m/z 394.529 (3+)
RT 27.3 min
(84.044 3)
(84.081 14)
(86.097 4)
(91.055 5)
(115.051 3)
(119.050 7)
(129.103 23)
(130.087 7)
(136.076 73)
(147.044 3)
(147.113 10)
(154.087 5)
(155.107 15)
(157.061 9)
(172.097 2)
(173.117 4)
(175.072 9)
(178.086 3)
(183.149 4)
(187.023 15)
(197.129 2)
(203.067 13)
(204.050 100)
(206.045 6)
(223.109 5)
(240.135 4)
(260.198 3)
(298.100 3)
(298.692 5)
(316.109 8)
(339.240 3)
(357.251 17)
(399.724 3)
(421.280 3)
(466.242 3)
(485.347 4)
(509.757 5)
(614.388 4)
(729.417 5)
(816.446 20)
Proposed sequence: YSDSDEKPLK
Confidence: 0.99
Theoretical neutral mass: 1180.5612 Da
Intensity explained: 49%
Bond coverage: 9 of 9
Protein match: Neural cell adhesion molecule L1-like protein (CHL1, O00533)
Position in protein: 1136-1145
Protein's organism: Homo sapiens
Measured neutral mass: 1180.565 Da
Order not fixed by the main ion series: none
Fragment matches:
y1 147.113
y2 260.198
y3 357.251
y4 485.347
y5 614.388
y6 729.417
y7 816.446
y8++ 466.242
y9++ 509.757
y1-H2O 129.103
y1-NH3 130.087
y3-H2O 339.240
y5-H2O++ 298.692
y7-H2O++ 399.724
a2 223.109
E-H2O immonium 84.044
K-NH3 immonium 84.081
L/I immonium 86.097
Y immonium 136.076

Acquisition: organism=Homo sapiens. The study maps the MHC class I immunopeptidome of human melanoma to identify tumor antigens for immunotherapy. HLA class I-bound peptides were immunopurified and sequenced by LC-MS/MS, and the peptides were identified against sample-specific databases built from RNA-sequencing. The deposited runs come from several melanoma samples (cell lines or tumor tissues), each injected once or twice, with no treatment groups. Experimental condition: extract: MHC class I immunoprecipitated peptides. The peptides were not produced by a protease digestion step. The spectra were recorded on orbitrap.